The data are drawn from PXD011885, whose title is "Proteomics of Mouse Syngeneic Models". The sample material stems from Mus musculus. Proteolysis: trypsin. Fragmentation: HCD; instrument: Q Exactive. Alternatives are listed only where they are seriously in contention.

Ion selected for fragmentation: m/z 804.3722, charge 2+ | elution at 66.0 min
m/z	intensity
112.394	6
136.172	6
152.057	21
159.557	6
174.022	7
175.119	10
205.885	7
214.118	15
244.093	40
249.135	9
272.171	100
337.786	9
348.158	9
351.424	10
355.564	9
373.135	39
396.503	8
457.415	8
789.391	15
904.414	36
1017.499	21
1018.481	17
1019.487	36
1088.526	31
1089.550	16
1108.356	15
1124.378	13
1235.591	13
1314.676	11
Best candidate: DQEFAIDTNGAGGQGK
Match confidence: 90%
Modifications: none | Elemental formula: C66H102N20O27 | Calculated mass: 1606.7223 Da | Precursor mass error: +4.7 ppm | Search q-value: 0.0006 | Protein: Filamin-B (Flnb, Q80X90) | Position in protein: 961-976 | Protein's organism: Mus musculus
Peak labels:
789.391: y9
904.414: y10
1017.499: y11
1088.526: y12
1235.591: y13
244.093: b2
373.135: b3
348.158: int. EFA